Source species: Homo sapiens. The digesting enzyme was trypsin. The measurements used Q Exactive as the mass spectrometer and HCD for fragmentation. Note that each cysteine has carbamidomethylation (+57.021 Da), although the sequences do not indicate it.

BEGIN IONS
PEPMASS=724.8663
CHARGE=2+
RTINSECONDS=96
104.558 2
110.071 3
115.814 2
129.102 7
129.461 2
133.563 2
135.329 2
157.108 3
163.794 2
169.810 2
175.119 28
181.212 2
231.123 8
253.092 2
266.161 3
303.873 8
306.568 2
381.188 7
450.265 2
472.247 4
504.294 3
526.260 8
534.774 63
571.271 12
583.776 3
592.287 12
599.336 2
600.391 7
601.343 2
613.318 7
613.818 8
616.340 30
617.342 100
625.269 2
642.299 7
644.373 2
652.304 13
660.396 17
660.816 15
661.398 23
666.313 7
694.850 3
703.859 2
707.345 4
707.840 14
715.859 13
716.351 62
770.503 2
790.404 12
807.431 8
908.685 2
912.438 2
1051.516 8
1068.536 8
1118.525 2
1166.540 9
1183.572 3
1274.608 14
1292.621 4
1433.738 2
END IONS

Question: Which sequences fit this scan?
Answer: KHDNFPHNQRR
Confidence in the match: 0.99

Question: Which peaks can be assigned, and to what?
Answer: 534.774 is y8²⁺, 716.351 is parent-NH3²⁺, 175.119 is y1, 660.816 is y10²⁺, 1274.608 is b10, 715.859 is parent-H2O²⁺, 652.304 is y10-NH3²⁺, 592.287 is y9²⁺, 790.404 is y6-NH3, 1166.540 is y9-NH3, 1051.516 is y8-NH3, 807.431 is y6, 526.260 is y8-NH3²⁺, 1068.536 is y8, 642.299 is b5, 381.188 is b3, 110.071 is immonium H, 583.776 is y9-NH3²⁺, 1183.572 is y9, 266.161 is b2, 157.108 is y1-H2O, 625.269 is b5-NH3, 253.092 is int(HD)

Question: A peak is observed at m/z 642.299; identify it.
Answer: The peak at m/z 642.299 is assigned to b5, which represents the first 5 residues (KHDNF), charge 1+.

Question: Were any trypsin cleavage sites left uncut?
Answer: 2 found, after K1 and R10.

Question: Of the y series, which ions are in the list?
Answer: y1, y6, y8, y9 and y10.